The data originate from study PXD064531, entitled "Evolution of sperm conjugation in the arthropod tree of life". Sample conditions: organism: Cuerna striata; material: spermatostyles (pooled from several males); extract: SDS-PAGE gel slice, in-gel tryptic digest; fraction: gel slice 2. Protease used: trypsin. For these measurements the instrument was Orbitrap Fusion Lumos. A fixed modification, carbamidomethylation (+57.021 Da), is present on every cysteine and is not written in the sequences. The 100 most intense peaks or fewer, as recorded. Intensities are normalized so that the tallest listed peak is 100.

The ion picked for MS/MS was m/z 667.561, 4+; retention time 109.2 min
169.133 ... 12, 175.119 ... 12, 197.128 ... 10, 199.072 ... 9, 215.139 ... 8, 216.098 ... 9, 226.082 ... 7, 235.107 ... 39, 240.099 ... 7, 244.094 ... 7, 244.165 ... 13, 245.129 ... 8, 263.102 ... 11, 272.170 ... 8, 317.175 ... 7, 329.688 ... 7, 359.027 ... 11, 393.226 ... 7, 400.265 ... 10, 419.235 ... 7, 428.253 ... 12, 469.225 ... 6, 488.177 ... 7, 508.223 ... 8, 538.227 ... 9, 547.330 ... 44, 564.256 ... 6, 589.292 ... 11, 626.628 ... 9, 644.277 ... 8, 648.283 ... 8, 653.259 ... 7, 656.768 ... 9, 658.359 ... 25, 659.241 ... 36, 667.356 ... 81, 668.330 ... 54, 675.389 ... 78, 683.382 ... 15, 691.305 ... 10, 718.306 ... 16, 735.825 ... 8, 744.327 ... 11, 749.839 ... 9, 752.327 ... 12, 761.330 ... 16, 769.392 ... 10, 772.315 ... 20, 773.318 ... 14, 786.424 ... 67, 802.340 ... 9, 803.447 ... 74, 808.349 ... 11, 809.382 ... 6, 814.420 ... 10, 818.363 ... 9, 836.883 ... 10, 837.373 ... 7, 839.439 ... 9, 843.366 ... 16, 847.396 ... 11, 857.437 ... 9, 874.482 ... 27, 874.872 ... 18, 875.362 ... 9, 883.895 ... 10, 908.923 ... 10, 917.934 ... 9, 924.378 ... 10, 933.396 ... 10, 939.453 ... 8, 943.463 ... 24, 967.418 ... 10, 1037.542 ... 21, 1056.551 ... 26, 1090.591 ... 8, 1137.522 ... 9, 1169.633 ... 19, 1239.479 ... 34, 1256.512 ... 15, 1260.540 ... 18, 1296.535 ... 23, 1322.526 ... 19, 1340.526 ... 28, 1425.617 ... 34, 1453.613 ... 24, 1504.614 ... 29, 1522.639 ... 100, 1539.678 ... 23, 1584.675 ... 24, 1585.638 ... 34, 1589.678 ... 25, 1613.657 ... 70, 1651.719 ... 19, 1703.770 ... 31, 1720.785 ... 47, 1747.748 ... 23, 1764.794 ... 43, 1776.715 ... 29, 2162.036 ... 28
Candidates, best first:
1. QDFDGNLLLSDTLCYAQQFRPK with a calcium ion in place of two protons (+37.947 Da); the site is not settled: 0.90
Identified fragments: {"197.128": "TL-H2O internal", "215.139": "TL internal", "216.098": "a2", "226.082": "b2-H2O", "235.107": "YA internal", "244.094": "b2", "244.165": "y2", "263.102": "DF internal", "329.688": "y5-NH3(2+)", "400.265": "y3", "488.177": "b4-H2O", "508.223": "LCYA internal", "538.227": "TLCY internal", "547.330": "y4", "626.628": "y15(3+)", "658.359": "y5-NH3", "659.241": "b6-H2O", "675.389": "y5", "772.315": "b7-H2O", "773.318": "b7-H2O iso1", "786.424": "y6-NH3", "803.447": "y6", "874.482": "y7", "939.453": "y15(2+)", "1037.542": "y8", "1239.479": "b11-NH3", "1256.512": "b11", "1340.526": "b12-NH3", "1453.613": "b13-NH3", "1613.657": "b14-NH3", "1651.719": "y13", "1747.748": "y14-NH3", "1764.794": "y14", "1776.715": "b15-NH3", "2162.036": "y18"}